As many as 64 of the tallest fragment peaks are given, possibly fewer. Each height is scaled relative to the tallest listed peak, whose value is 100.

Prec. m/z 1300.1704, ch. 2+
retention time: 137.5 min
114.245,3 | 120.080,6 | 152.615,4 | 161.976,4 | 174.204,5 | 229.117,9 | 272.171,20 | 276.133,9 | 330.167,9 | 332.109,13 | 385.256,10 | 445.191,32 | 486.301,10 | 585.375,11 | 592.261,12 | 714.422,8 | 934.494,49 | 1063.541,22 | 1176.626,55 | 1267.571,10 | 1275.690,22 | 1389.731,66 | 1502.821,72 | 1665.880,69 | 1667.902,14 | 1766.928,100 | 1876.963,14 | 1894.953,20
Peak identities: 272.171 is y(2) +PR | 385.256 is y(3) +L | 486.301 is y(4) +T | 585.375 is y(5) +V | 714.422 is y(6) +E | 934.494 is y(8) +GY | 1063.541 is y(9) +E | 1176.626 is y(10) +L | 1275.690 is y(11) +V | 1389.731 is y(12) +N | 1502.821 is y(13) +I | 1665.880 is y(14) +Y | 1766.928 is y(15) +T | 229.117 is b(2) +ID | 330.167 is b(3) +T | 445.191 is b(4) +D | 1876.963 is y(16)-H2O | 276.133 is internal FQ | 332.109 is internal DTD | 120.080 is immonium F
Best match: IDTDIFQTYINVLEGYEVTLPR
Conf.: secure, 98%
Other contenders: none in contention
Molecular formula: C119H183N27O38 | Explained intensity: 90% | Backbone bonds with an ion: 16 of 21 | Measured neutral mass: 2598.326 Da | Order not shown by the fragments: I1-D2, I5-Q7, G15-Y16, P21-R22

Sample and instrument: Organism of origin: Staphylococcus aureus. The protein sample was treated with trypsin for digestion. The data come from Orbitrap Fusion Lumos.